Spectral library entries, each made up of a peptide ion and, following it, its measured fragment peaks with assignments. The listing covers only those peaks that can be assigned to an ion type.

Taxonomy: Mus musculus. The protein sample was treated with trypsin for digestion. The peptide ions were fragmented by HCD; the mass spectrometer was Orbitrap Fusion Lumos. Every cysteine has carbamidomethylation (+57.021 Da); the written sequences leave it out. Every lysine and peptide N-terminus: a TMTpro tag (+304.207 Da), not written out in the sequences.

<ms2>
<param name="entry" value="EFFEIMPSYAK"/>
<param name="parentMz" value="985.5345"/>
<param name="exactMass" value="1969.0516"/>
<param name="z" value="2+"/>
<m_z>120.081 305.215 406.262 434.257 451.320 522.357 553.330 581.327 700.396 728.393 772.457 829.442 857.438 869.507 942.530 970.521 1000.548 1001.546 1101.562 1102.564</m_z>
<int>14 44 22 64 66 27 11 26 13 37 12 12 100 93 16 57 21 26 32 39</int>
<label>"Imm-F" "tag ion" "a1" "b1" "y1" "y2" "a2" "b2" "a3" "b3" "y4" "a4" "b4" "y5" "a5" "b5" "y6" "y6 iso1" "b6" "b6 iso1"</label>
</ms2>
Assignment confidence: near certain, 99%

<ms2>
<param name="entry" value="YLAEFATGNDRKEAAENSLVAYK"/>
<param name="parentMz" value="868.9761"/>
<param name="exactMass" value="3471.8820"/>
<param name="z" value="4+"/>
<m_z>120.081 136.076 305.215 440.282 451.320 468.278 581.362 614.384 652.403 685.422 781.443 784.490 792.422 830.438 859.447 897.142 897.576 928.510 930.165 953.846 984.610 999.544 1052.568 1098.648 1188.128 1288.664 1345.211 1386.684 1394.738</m_z>
<int>11 10 19 6 78 34 18 76 10 100 25 51 18 30 69 50 9 9 38 21 6 6 5 6 7 8 6 6 7</int>
<label>"Imm-F" "Imm-Y" "tag ion" "a1" "y1" "b1" "b2" "y2" "b3" "y3" "b4" "y4" "b16+++" "b17+++" "b18+++" "b19+++" "y5" "b5" "b20+++" "b21+++" "y6" "b6" "b13++" "y7" "b16++" "b18++" "b19++" "b10" "b20++"</label>
</ms2>
Assignment confidence: near certain, 99%

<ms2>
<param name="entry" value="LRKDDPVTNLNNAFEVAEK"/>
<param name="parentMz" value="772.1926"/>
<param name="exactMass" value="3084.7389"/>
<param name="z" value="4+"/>
<m_z>120.081 171.113 201.123 249.124 277.119 281.680 305.215 412.924 451.321 549.994 561.369 562.353 580.364 587.690 610.370 618.882 625.704 651.401 663.718 687.397 716.944 736.423 750.469 767.470 779.435 824.492 861.500 879.512 881.031 916.507 938.052 986.562 995.074 1022.077 1026.579 1030.592 1104.126 1168.650 1236.758</m_z>
<int>25 4 4 5 13 6 8 8 61 12 19 10 62 15 6 100 44 96 97 75 8 13 35 4 27 27 7 22 15 5 25 7 32 7 14 32 6 10 15</int>
<label>"Imm-F" "VA internal" "VT internal" "FE-CO internal" "FE internal" "y2-H2O++" "tag ion" "b5+++" "y1" "b9+++" "b4++" "y2-H2O" "y2" "b10+++" "b5-NH3++" "b5++" "b11+++" "y3" "b12+++" "b13+++" "b7++" "b14+++" "y4" "b8++" "b15+++" "b9++" "y5-H2O" "y5" "b10++" "y14-H2O++" "b11++" "b12-NH3++" "b12++" "b13-NH3++" "y6" "b13++" "b14++" "b15++" "b5"</label>
</ms2>
Assignment confidence: near certain, 99%

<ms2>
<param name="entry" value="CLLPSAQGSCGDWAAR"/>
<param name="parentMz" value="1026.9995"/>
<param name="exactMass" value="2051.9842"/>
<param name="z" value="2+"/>
<m_z>158.092 159.091 175.119 246.156 256.129 305.215 317.193 333.086 384.188 437.249 465.245 486.246 503.272 550.334 578.330 618.297 663.417 675.321 691.414 922.384 946.534 979.400 1090.436 1107.458 1178.504 1265.531 1344.567 1345.558 1362.584 1475.667 1550.721 1588.750</m_z>
<int>5 7 19 5 4 12 3 5 6 13 71 5 100 27 71 4 20 7 64 5 6 11 3 8 11 8 4 7 89 15 5 12</int>
<label>"y1-NH3" "Imm-W" "y1" "y2" "PSA internal" "tag ion" "y3" "CGD internal" "PSAQ internal" "a1" "b1" "y4-NH3" "y4" "a2" "b2" "y5" "a3" "y6" "b3" "y8" "b6" "y9" "y10-NH3" "y10" "y11" "y12" "y13-H2O" "y13-NH3" "y13" "y14" "b12" "y15"</label>
</ms2>
Assignment confidence: near certain, 99%